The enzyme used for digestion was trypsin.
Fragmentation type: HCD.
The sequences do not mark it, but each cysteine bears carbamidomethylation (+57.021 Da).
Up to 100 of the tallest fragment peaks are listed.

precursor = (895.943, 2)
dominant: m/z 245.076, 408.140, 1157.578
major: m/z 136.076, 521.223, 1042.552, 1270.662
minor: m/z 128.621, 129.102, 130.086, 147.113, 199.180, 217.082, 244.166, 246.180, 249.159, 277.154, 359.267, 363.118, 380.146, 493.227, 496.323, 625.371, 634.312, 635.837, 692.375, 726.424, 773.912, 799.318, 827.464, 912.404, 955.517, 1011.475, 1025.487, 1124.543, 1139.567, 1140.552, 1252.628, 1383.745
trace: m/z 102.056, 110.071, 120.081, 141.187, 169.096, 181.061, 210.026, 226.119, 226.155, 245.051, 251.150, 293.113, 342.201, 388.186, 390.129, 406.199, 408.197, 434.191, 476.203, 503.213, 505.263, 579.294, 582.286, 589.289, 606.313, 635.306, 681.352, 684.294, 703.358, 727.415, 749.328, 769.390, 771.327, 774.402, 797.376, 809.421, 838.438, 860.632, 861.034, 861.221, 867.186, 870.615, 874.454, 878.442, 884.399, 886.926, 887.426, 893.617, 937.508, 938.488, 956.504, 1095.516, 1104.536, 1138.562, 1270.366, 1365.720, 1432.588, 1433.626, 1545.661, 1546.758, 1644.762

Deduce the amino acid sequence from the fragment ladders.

Precursor neutral mass is 1789.871 Da (m/z 895.943, charge state 2+).

y ladder as read from the C-terminus, with water plus a proton (19.018) as the base:
y1 147.113: +128.095 = K
y2 246.180: +99.067 = V
y3 359.267: +113.087 = L/I
y4 496.323: +137.056 = H
y5 625.371: +129.048 = E
y6 726.424: +101.053 = T
y7 827.464: +101.040 = T
y8 955.517: +128.053 = Q
y9 1042.552: +87.035 = S
y10 1157.578: +115.026 = a gap consistent with D
y11 1270.662: +113.084 = L/I
y12 1383.745: +113.083 = L/I
The gap from the last y ion to the whole peptide (MH+) is 407.13, which corresponds to a stretch of undetermined residues

b fragments, read from the N-terminus, starting with one proton (1.007):
b2 245.076: +244.069 = a gap, perhaps D + E, or M(+15.99) + P
b3 408.140: +163.064 = Y
b4 521.223: +113.083 = L/I
b5 634.312: +113.089 = L/I
b6 749.328: +115.016 = a gap consistent with D
b? 1644.762: +895.434 = a stretch of undetermined residues
Subtracting water and the last b ion from MH+: 128.11 = K

These singly charged ions give only part of the sequence: {244.069}YLL{115.016}SQTTEHLVK. L = Leu or Ile.

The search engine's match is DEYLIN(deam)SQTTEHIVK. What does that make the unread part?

244.069: DE, 244.070 by calculation
115.016: N(deam), 115.027 by calculation
Peptide mass: 1789.873 Da (calculated).

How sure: 0.99
Peak annotations: 147.113 = y1, 246.180 = y2, 359.267 = y3, 496.323 = y4, 625.371 = y5, 726.424 = y6, 827.464 = y7, 955.517 = y8, 1042.552 = y9, 1157.578 = y10, 579.294 = y10 2+, 1270.662 = y11, 635.837 = y11 2+, 1383.745 = y12, 692.375 = y12 2+, 773.912 = y13 2+, 838.438 = y14 2+, 245.076 = b2, 408.140 = b3, 521.223 = b4, 634.312 = b5, 749.328 = b6, 1644.762 = b14, 129.102 = y1-H2O, 130.086 = y1-NH3, 937.508 = y8-H2O, 938.488 = y8-NH3, 1139.567 = y10-H2O, 1140.552 = y10-NH3, 1365.720 = y12-H2O, 390.129 = b3-H2O, 503.213 = b4-H2O, 217.082 = a2, 380.146 = a3, 493.227 = a4, 606.313 = a5, 886.926 = parent-H2O 2+, 887.426 = parent-NH3 2+, 249.159 = int. YL-CO, 251.150 = int. HI, 277.154 = int. YL, 293.113 = int. EY, 342.201 = int. LIN(deam), 388.186 = int. EYL-H2O, 406.199 = int. EYL, 505.263 = int. YLIN(deam), 102.056 = immonium E, 110.071 = immonium H, 136.076 = immonium Y